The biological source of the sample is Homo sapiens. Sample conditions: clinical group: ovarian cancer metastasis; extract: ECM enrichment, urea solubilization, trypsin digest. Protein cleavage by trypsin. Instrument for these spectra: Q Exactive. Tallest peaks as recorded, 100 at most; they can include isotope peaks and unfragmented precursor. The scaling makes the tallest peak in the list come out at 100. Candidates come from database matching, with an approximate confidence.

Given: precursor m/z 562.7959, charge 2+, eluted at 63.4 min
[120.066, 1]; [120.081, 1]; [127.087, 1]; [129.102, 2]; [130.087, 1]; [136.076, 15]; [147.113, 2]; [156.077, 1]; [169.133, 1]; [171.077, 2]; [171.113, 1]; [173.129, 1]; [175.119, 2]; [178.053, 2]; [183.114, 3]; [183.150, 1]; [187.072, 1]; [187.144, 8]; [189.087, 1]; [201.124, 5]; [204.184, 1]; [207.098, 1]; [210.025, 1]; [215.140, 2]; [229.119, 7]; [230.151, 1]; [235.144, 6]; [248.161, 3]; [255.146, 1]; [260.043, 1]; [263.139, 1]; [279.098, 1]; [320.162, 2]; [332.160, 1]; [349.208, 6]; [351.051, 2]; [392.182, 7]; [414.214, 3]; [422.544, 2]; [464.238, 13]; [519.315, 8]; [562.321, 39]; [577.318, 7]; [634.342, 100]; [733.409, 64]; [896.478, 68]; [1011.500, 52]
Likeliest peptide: LDYVGLDTTK - very strong, 99%
Molecular formula: C50H81N11O18 | Error: +1.0 ppm | Matched intensity: 81% | Cleavages seen: 9 of 9 | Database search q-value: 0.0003 | Protein: Hydroxyacyl-coenzyme A dehydrogenase, mitochondrial (HADH, Q16836) | Position in protein: 262-271 | Termini: one end was not made by the enzyme
Peaks accounted for:
147.113 → y1
248.161 → y2
349.208 → y3
464.238 → y4
577.318 → y5
634.342 → y6
733.409 → y7
896.478 → y8
1011.500 → y9
229.119 → b2
392.182 → b3
129.102 → y1-H2O
130.087 → y1-NH3
230.151 → y2-H2O
201.124 → a2
171.113 → int(GL)
235.144 → int(YV-CO)
263.139 → int(YV)
279.098 → int(DY)
320.162 → int(YVG)
136.076 → imm. Y